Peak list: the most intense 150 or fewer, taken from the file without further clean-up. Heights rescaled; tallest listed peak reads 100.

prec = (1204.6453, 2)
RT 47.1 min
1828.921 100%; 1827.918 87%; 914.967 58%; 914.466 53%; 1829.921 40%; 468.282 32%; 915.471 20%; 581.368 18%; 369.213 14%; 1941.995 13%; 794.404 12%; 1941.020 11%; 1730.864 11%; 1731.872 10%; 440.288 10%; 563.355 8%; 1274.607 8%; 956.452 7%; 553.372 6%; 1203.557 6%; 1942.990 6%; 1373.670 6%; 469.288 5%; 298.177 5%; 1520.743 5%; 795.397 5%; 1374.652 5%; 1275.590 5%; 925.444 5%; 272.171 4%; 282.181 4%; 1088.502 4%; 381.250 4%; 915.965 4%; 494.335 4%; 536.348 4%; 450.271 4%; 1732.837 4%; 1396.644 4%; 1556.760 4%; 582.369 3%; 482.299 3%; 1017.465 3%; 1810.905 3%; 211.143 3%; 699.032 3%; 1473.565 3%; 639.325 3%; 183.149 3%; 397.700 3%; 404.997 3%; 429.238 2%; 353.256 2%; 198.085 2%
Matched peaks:
int(PL-CO) 183.149
int(PL) 211.143
y2 272.171
int(PLA) 282.181
b3 298.177
b4 369.213
int(PLAV) 381.250
a5 440.288
b5-H2O 450.271
b5 468.282
b5+i 469.288
int(PLAVL) 494.335
a6 553.372
b6-H2O 563.355
b6 581.368
b6+i 582.369
y17²⁺ 914.466
y17²⁺+i 914.967
y17²⁺+2i 915.471
y17²⁺+3i 915.965
y9 1017.465
y12 1274.607
y13 1373.670
y14 1520.743
y16 1730.864
y16+i 1731.872
y17-NH3 1810.905
y17 1827.918
y17+i 1828.921
y17+2i 1829.921
y18 1941.020
Sequence: SPLAVLPPLFVASVENANTSEPR
Assignment confidence: 0.90
PTMs: none; Mass error: +0.5 ppm; Backbone bonds with an ion: 10 of 22; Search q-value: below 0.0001; Source protein: HPP family protein (FEAC_27320, A0A0D8FQI5); Protein positions: 180-202; Taxon: Ferrimicrobium acidiphilum; Measured neutral mass: 2407.276 Da; Stretches of unproven order: S1-L3, P8-L9, A12-V14, E15-E21, P22-R23

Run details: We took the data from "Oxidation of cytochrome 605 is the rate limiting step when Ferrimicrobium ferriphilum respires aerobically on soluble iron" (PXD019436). Sample species: Ferrimicrobium acidiphilum DSM 19497. Recorded for this sample: strain: DSM 19497; material: cells. The digestion used trypsin. Note that the data were acquired on Orbitrap Fusion with HCD fragmentation.